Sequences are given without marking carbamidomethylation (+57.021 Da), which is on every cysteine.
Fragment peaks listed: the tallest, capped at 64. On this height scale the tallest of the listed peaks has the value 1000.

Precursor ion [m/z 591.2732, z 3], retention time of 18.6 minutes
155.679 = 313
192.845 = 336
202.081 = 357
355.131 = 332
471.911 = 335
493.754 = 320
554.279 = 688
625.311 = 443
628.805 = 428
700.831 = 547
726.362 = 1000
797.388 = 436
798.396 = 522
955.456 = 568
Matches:
#1 SGGGGGGSGAATSAATAGGQHR, 0.90
Chemical formula: C67H110N28O29
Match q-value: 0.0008
Residues the ladder does not order: S1-G3, G4-T12, S13-A14, G18-R22
Explained peaks:
b3	202.081
b6-H2O	355.131
y5	554.279
y6	625.311
y7	726.362
y8	797.388
y10	955.456

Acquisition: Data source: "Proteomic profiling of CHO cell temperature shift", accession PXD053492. The sample was sourced from Cricetulus griseus. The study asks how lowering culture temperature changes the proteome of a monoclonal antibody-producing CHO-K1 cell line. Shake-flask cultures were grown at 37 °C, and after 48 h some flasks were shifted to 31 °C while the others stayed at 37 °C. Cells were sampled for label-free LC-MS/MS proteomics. Conditions of this sample: strain: CHO-K1 (monoclonal antibody producing); material: cells; medium: SFM-II; treatment: 37 °C (no shift). Digestion of the proteins employed trypsin. Fragmentation: HCD; instrument: Orbitrap Eclipse.